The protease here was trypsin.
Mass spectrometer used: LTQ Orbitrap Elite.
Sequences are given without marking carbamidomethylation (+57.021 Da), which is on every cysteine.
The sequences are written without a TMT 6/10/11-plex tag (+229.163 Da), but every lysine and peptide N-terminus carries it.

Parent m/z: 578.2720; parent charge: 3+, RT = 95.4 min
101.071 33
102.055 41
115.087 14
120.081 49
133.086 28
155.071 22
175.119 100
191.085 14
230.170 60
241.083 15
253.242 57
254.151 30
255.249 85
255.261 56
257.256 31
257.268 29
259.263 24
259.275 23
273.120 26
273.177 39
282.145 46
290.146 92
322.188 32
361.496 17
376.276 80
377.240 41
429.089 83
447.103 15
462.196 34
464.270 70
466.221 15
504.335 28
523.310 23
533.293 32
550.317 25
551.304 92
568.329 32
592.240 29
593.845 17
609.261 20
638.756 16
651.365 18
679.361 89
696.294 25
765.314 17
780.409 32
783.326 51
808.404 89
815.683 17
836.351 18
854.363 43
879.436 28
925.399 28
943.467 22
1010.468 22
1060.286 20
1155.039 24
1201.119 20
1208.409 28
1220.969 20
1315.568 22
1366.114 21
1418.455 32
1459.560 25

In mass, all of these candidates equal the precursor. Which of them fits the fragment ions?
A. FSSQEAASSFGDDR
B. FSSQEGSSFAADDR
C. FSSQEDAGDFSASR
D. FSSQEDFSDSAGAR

A

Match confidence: high, 99%
Peak labels: Imm-Q 101.071; Imm-E 102.055; Imm-F 120.081; y1 175.119; cleaved tag 230.170; y2-NH3 273.120; y2 290.146; b1 377.240; y4 462.196; b2 464.270; a3 523.310; b3-H2O 533.293; b3 551.304; y5-NH3 592.240; y5 609.261; a4 651.365; b4 679.361; y6 696.294; y7-H2O 765.314; a5 780.409; y7 783.326; b5 808.404; y8-H2O 836.351; y8 854.363; b6 879.436; y9 925.399